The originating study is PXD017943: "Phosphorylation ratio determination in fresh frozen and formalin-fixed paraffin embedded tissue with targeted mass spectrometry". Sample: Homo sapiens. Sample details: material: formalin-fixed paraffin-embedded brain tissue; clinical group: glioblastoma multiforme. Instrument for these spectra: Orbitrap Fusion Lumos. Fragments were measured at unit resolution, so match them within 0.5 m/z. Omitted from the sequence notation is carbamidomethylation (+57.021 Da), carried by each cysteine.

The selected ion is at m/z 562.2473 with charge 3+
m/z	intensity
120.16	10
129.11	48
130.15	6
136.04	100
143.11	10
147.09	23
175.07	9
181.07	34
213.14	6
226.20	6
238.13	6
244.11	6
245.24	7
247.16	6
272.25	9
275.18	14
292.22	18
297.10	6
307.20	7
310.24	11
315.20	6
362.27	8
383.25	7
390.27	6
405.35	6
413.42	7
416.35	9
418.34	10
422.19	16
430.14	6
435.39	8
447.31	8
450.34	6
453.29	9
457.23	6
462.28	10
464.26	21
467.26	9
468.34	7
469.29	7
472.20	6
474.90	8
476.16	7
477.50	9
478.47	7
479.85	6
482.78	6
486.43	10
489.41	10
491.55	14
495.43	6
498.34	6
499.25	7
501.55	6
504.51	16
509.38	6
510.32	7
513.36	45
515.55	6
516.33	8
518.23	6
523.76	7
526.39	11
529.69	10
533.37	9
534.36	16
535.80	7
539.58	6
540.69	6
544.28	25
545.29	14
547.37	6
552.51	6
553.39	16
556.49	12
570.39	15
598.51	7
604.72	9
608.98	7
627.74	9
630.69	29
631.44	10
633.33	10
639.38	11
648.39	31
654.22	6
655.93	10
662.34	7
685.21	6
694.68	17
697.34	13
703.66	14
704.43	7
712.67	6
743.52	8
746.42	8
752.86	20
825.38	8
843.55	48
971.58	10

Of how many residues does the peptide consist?
The peptide is 14 residues long.

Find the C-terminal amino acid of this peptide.
Lysine, K.

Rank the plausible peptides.
YQSS(+79.97)PAKPDSSFYK (probable); or YQS(+79.97)SPAKPDSSFYK (outside chance)

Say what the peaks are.
120.16 = immonium F; 129.11 = y1-H2O; 136.04 = immonium Y; 147.09 = y1; 275.18 = b2-NH3; 292.22 = b2 or y2-H2O; 310.24 = y2; 457.23 = y3; 486.43 = y8²⁺; 526.39 = y4-H2O; 529.69 = prec-H3PO4³⁺; 544.28 = y4; 556.49 = prec-H2O³⁺; 570.39 = y10²⁺; 639.38 = b12-H3PO4²⁺; 648.39 = y12-H3PO4²⁺; 697.34 = y12²⁺ or b6-NH3; 746.42 = y6; 843.55 = y7; 971.58 = y8